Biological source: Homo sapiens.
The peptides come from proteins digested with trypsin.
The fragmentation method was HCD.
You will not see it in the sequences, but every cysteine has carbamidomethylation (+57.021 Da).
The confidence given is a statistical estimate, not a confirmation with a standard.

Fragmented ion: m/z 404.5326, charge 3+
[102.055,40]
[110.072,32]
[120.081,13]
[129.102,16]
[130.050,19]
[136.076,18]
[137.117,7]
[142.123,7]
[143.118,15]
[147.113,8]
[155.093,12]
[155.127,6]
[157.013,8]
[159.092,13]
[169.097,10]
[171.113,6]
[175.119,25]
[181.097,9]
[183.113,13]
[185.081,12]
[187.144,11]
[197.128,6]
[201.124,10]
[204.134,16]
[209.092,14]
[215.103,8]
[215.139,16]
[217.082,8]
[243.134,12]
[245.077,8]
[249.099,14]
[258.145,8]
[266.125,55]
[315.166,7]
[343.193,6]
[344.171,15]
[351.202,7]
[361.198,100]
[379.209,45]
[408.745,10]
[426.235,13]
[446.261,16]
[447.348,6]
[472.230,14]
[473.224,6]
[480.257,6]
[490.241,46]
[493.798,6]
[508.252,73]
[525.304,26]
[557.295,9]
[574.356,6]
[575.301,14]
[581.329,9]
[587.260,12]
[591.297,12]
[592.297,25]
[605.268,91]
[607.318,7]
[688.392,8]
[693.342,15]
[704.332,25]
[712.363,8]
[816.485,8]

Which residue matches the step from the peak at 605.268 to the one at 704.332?
The spacing of 99.064 matches valine (V), whose residue mass is 99.068.

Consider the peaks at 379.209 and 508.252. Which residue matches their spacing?
Observed 129.043, residue mass 129.043, matched to glutamate (E).

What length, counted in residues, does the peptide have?
Length: 9 residues.

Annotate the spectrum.
175.12,y1+
361.20,y2+
490.24,y3+
605.27,y4+
704.33,y5+
266.13,b2+
379.21,b3+
508.25,b4+
607.32,b5+
344.17,y2-NH3+
472.23,y3-H2O+
587.26,y4-H2O+
249.10,b2-NH3+
480.26,a4+
215.10,internal-VD
215.14,internal-LE-CO
217.08,internal-DE-CO
243.13,internal-LE
245.08,internal-DE
102.06,imm E
110.07,imm H
159.09,imm W

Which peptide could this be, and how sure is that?
1. HQLEVDEWR: confident

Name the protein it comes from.
RUS family member 1 (RUSF1, Q96GQ5), residues 448 to 456.